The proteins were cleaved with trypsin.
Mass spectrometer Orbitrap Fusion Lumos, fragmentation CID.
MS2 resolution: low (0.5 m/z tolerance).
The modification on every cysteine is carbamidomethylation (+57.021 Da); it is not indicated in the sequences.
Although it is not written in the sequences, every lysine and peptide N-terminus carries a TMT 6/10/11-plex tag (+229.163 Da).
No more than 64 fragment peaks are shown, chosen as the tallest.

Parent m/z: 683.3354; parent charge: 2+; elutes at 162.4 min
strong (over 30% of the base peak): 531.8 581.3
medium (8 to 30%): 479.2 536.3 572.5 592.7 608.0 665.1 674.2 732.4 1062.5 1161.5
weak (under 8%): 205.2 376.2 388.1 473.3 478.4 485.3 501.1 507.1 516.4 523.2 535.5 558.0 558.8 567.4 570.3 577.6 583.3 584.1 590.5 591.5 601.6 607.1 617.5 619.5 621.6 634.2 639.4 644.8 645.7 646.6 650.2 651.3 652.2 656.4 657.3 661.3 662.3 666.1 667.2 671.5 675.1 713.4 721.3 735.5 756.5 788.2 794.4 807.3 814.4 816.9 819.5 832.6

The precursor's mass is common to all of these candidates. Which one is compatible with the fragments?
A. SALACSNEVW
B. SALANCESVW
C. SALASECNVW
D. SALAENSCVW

A. Count the b and y ions that match: 10 for A, 7 for B, 8 for C and 8 for D.

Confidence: very strong, 99%
Fragment assignments: 205.2 y1, 634.2 y5, 794.4 y6, 388.1 b2, 572.5 b4, 732.4 b5, 819.5 b6, 1062.5 b8, 1161.5 b9, 473.3 a3, 674.2 prec-H2O^2+